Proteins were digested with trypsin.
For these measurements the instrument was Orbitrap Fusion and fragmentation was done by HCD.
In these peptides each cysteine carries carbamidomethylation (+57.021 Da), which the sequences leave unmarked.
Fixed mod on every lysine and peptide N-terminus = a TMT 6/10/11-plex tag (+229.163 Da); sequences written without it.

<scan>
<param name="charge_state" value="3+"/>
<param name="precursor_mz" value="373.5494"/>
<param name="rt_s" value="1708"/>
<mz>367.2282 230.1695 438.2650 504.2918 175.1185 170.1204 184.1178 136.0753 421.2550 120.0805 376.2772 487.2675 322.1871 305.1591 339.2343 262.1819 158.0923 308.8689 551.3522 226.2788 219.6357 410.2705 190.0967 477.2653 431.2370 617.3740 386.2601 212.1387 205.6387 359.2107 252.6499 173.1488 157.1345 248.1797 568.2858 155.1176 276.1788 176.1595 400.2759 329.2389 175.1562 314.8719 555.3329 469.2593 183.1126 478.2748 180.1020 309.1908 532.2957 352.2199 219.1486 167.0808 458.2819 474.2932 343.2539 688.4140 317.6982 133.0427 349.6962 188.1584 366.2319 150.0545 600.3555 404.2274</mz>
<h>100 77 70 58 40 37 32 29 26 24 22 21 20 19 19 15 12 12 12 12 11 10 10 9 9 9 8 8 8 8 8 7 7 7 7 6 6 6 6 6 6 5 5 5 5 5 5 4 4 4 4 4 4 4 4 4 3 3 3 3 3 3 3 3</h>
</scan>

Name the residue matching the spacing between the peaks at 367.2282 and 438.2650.
The step is 71.0368; alanine (A) has residue mass 71.0371 and matches it.

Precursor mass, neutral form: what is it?
The calculation (m/z − 1.00728) × 3 returns 1117.626 Da.

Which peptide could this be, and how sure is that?
HALM[Oxidation]VFR - very high, 99%

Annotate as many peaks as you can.
120.0805 = F immonium; 158.0923 = y1-NH3; 175.1185 = y1; 184.1178 = b1++; 219.6357 = b2++; 230.1695 = cleaved tag; 276.1788 = b3++; 305.1591 = y2-NH3; 322.1871 = y2; 339.2343 = a1; 349.6962 = b4++; 367.2282 = b1; 404.2274 = y3-NH3; 410.2705 = a2; 421.2550 = y3; 438.2650 = b2; 504.2918 = y4-CH4SO; 551.3522 = b3; 568.2858 = y4; 617.3740 = y5-CH4SO; 688.4140 = y6-CH4SO

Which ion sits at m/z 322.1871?
At m/z 322.1871 the ion is y2, which denotes the last 2 residues (FR), charge 1+.

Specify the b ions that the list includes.
b1, b2, b3 and b4.